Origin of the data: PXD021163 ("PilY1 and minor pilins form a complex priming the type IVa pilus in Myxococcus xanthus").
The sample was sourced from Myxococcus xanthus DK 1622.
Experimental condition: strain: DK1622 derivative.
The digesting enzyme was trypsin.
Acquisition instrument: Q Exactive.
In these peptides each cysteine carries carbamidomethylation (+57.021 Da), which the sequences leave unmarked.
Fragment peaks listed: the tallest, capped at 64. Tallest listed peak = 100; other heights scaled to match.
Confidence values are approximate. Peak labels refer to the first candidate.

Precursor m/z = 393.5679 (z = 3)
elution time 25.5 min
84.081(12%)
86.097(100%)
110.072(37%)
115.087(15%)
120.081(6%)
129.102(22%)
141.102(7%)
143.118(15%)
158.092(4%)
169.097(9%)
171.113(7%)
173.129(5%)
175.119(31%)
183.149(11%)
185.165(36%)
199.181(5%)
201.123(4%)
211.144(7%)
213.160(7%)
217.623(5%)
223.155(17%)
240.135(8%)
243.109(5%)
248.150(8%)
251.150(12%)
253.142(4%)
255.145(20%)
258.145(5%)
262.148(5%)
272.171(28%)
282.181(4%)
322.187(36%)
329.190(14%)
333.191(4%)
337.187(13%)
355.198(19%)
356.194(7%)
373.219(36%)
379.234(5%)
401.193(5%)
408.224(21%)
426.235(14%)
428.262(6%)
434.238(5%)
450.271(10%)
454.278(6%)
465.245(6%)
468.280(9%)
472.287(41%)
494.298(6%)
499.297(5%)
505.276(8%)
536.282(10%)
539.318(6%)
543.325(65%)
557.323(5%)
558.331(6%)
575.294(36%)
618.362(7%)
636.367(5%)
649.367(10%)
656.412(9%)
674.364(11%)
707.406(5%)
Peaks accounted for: 175.119 y1, 272.171 y2, 373.219 y3, 472.287 y4, 543.325 y5, 656.412 y6, 258.145 b2, 355.198 b3, 426.235 b4, 262.148 b5^2+, 636.367 b6, 707.406 b7, 158.092 y1-17, 255.145 y2-17, 356.194 y3-17, 454.278 y4-18, 240.135 b2-18, 337.187 b3-18, 169.097 b3-18^2+, 408.224 b4-18, 505.276 b5-18, 253.142 b5-18^2+, 618.362 b6-18, 143.118 int(AV-28), 171.113 int(AV), 173.129 int(VT-28), 183.149 int(PL-28), 201.123 int(VT), 211.144 int(PL), 282.181 int(APL), 379.234 int(PAPL), 450.271 int(PAPLA), 84.081 imm K-17, 86.097 imm L/I
Shortlist:
- EKPAPLAVTPR: 99%
Modifications: none | Precursor mass error: -0.0 ppm | Matched intensity: 60% | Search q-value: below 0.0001 | From protein: DNA polymerase I (polA, Q1D7R1) | Neutral mass: 1177.682 Da